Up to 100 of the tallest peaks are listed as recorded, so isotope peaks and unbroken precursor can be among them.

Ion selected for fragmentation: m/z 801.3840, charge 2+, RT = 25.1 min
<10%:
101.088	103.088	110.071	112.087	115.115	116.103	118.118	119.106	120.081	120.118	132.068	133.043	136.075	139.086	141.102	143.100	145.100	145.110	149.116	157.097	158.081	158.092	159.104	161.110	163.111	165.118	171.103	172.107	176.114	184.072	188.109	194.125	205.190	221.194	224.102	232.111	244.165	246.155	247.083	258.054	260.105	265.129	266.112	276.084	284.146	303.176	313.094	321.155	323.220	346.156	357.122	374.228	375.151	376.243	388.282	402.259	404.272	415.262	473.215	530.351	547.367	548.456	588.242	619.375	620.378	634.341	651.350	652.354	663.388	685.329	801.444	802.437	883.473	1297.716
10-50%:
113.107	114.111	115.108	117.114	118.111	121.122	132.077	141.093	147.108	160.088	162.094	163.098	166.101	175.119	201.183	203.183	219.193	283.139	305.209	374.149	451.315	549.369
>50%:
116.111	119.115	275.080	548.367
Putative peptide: NC(cam)VVDMGYDPK(itraq8), 99%
Elemental formula: C61[13C]7H108N17[15N]O22S2
Precursor mass error: +0.1 ppm
Share of listed intensity explained: 60%
Order not fixed by the main ion series: N1-C2, G7-Y8
Assignments: 548.367 = y2 | 119.115 = reporter ion | 116.111 = reporter ion | 275.080 = b2 | 118.111 = reporter ion | 113.107 = reporter ion | 121.122 = reporter ion | 117.114 = reporter ion | 115.108 = reporter ion | 114.111 = reporter ion | 374.149 = b3 | 549.369 = y2 isotope | 305.209 = tag ion | 451.315 = y1 | 258.054 = b2-NH3 | 136.075 = imm. Y | 883.473 = y5 | 357.122 = b3-NH3 | 247.083 = a2 | 375.151 = b3 isotope | 119.106 = reporter ion | 663.388 = y3 | 115.115 = reporter ion | 276.084 = b2 isotope | 133.043 = imm. C(cam) | 588.242 = b5 | 116.103 = reporter ion | 120.118 = reporter ion | 473.215 = b4 | 346.156 = a3 | 118.118 = reporter ion

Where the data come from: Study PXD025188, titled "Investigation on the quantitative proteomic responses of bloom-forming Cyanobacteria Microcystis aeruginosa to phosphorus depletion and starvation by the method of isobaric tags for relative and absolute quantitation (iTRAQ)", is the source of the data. Material from Microcystis aeruginosa was analysed. Sample conditions: strain: FACHB-905; material: cells; medium: BG-11 with varied phosphorus; time: 7 days; mixed conditions: phosphorus 5.4 mg/L (2 replicates), 0.054 mg/L (3 replicates), 0 mg/L (3 replicates); fraction: SCX fraction 10. Enzyme: trypsin. The instrument was Q Exactive HF, and the fragmentation method was HCD.